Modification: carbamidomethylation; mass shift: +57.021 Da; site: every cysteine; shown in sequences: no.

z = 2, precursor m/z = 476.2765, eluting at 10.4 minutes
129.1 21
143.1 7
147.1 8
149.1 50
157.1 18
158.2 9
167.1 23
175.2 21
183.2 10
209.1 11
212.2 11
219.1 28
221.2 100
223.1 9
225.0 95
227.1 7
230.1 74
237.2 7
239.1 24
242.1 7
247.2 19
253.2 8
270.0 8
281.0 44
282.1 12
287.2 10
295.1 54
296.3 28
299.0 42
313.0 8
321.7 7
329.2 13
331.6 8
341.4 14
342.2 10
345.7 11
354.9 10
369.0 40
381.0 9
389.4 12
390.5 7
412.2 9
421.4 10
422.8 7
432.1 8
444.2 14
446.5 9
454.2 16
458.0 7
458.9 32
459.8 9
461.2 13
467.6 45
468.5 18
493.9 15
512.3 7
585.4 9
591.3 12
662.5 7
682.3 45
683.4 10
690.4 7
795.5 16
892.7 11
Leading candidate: RLPSHVSR (99%)
Theoretical neutral mass: 950.5410 Da
Precursor mass error: -2.7 ppm
Backbone bonds with an ion: 7 of 7
Protein match: Zinc finger protein 827 (ZNF827, Q17R98)
Taxon: Homo sapiens
Assigned peaks:
mz,ion
129.1,a(1)
157.1,y(1)-H2O
175.2,y(1)
242.1,a(2)
253.2,b(2)-NH3
270.0,b(2)
389.4,b(7)++ or y(7)-H2O++
454.2,b(4)
467.6,p-H2O++
585.4,y(5)
591.3,b(5)
662.5,a(6)
682.3,y(6)
683.4,y(6) 13C
690.4,b(6)
795.5,y(7)

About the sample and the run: The sample comes from Homo sapiens. Recorded for this sample: run type: fraction series; strain: HCCLM3; material: cultured cells; health: hepatocellular carcinoma; medium: DMEM with 10% fetal bovine serum; extract: whole-cell lysate tryptic peptides, high-pH reversed-phase fractionated; fraction: 4. Digested with trypsin. Spectra from Q Exactive HF, fragmentation method HCD. Fragment tolerance: 0.5 m/z.